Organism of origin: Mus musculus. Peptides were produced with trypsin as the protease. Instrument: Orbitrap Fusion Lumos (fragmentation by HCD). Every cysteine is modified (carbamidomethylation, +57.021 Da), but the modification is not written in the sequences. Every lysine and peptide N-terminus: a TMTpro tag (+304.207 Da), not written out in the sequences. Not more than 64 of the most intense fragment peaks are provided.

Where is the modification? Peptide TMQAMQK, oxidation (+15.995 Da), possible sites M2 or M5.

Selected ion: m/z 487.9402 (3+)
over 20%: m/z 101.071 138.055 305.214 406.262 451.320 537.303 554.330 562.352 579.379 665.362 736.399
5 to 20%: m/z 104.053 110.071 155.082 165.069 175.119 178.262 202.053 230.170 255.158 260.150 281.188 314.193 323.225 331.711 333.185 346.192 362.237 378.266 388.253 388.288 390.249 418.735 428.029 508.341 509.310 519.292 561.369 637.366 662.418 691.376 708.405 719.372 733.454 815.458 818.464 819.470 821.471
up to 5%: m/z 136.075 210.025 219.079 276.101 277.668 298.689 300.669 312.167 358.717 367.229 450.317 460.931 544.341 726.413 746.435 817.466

Ion evidence (b(2) at 537.303, b(3) at 665.362 and b(4) at 736.399) fits M5, not M2. The modification sits at M5, so the peptide is TMQAM[Oxidation]QK.

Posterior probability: 99%
Peak annotations: 101.071 is immonium Q; 104.053 is immonium M; 219.079 is AM[Oxidation] internal; 276.101 is M[Oxidation]Q internal; 305.214 is intact tag; 378.266 is a(1); 406.262 is b(1); 451.320 is y(1); 509.310 is a(2); 519.292 is b(2)-H2O; 537.303 is b(2); 561.369 is y(2)-H2O; 562.352 is y(2)-NH3; 579.379 is y(2); 637.366 is a(3); 662.418 is y(3)-CH4SO; 665.362 is b(3); 708.405 is y(3)-H2O; 719.372 is b(4)-NH3; 726.413 is y(3); 733.454 is y(4)-CH4SO; 736.399 is b(4)